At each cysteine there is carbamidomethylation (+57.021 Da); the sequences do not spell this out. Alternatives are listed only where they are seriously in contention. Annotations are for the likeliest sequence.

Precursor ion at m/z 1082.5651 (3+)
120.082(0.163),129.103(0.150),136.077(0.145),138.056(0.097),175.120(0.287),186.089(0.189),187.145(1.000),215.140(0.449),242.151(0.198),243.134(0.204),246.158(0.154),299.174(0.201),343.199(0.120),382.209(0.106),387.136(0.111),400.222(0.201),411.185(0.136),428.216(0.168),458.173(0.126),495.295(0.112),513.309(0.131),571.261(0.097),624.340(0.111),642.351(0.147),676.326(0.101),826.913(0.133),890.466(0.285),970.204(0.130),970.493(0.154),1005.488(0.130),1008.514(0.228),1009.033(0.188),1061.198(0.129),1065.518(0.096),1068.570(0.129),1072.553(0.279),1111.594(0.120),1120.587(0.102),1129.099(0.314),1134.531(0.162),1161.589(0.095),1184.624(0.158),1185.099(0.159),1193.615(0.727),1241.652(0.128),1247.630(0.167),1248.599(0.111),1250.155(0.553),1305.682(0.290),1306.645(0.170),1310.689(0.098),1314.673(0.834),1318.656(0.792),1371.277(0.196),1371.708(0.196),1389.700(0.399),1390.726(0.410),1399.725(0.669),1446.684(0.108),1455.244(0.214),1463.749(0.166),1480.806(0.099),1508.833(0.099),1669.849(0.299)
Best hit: unknown
Observed mass: 3244.673 Da

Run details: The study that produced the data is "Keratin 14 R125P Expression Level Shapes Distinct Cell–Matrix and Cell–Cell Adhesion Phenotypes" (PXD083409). Source species: Homo sapiens. Sample details: material: integrin adhesion complexes from keratinocytes; time: 72 h culture; extract: DTBP-crosslinked integrin adhesion complex isolation, in-gel trypsin digestion. Cleavage enzyme: trypsin. Analysis was carried out on Q Exactive HF.